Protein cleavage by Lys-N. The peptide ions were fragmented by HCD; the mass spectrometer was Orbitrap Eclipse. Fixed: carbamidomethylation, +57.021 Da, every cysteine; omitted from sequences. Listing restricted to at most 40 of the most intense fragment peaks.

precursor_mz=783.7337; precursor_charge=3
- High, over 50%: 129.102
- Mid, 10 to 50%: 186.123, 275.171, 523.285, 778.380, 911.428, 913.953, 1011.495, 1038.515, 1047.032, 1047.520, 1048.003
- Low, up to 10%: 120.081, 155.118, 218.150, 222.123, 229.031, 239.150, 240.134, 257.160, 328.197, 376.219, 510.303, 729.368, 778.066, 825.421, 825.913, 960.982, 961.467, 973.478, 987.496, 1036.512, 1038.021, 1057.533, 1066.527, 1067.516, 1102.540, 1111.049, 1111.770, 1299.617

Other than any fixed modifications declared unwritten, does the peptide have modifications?
No modifications to list.

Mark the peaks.
| m/z | ion |
|---|---|
| 218.15 | y(2) |
| 275.17 | y(3) |
| 376.22 | y(4) |
| 523.29 | y(5) |
| 1036.51 | y(10) |
| 825.42 | y(15)^2+ |
| 911.43 | y(17)^2+ |
| 960.98 | y(18)^2+ |
| 1011.50 | y(19)^2+ |
| 1047.03 | y(20)^2+ |
| 1111.05 | y(21)^2+ |
| 257.16 | b(2) |
| 328.20 | b(3) |
| 913.95 | b(17)^2+ |
| 987.50 | b(18)^2+ |
| 1038.02 | b(19)^2+ |
| 1066.53 | b(20)^2+ |
| 1038.52 | y(20)-17^2+ |
| 1102.54 | y(21)-17^2+ |
| 239.15 | b(2)-18 |
| 240.13 | b(2)-17 |
| 120.08 | b(2)-18^2+ |
| 510.30 | b(5)-18 |
| 1057.53 | b(20)-18^2+ |
| 778.07 | precursor-17^3+ |
| 186.12 | internal GK |

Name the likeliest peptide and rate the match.
KQATVGDINTERPGMLDFTGKA - confident

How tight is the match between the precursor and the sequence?
-0.1 ppm, based on a calculated m/z of 783.7338.

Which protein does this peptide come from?
Acyl-CoA-binding protein (DBI, P07108), residues 33 to 54.